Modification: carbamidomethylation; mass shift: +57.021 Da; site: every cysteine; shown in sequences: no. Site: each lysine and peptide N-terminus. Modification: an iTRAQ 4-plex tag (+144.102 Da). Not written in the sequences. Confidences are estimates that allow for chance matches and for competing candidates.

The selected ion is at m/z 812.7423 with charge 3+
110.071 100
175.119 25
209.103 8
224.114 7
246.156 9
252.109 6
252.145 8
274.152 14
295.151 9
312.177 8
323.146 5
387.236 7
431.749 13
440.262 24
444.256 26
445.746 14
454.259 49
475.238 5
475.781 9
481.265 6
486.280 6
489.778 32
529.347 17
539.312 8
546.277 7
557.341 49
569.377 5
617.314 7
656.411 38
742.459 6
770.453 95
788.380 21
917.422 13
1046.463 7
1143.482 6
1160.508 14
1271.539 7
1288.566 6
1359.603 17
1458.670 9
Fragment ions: 175.119 (y1), 312.177 (y2), 475.238 (y3), 546.277 (y4), 617.314 (y5), 788.380 (y7), 917.422 (y8), 1046.463 (y9), 1160.508 (y10), 1288.566 (y11), 1359.603 (y12), 1458.670 (y13), 274.152 (b1), 387.236 (b2), 444.256 (b3), 557.341 (b4), 656.411 (b5), 770.453 (b6), 454.259 (b7^2), 489.778 (b8^2), 539.312 (b9^2), 295.151 (y2-NH3), 1143.482 (y10-NH3), 1271.539 (y11-NH3), 445.746 (b7-NH3^2), 481.265 (b8-NH3^2), 246.156 (a1), 529.347 (a4), 742.459 (a6), 209.103 (HA internal), 224.114 (NH-CO internal), 252.109 (NH internal), 323.146 (NHA internal), 110.071 (immonium H)
Potential peptides:
  ELGLVNHAVAQNEEGNAAYHR | 99%
Elemental formula: C101[13C]3H162N33[15N]O34
Monoisotopic mass: 2435.2064 Da
Backbone bonds with an ion: 19 of 20
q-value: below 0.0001
Taxon: Mus musculus
Precursor neutral mass: 2435.205 Da
Order taken from the database: G15-N16

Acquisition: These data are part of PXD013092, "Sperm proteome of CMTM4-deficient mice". Source species: Mus musculus. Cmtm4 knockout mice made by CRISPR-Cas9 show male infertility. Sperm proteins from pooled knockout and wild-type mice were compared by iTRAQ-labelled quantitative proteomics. Conditions of this sample: material: sperm; itraq mix: Cmtm4 knockout and wild type. The protease used was trypsin. The instrument was Q Exactive.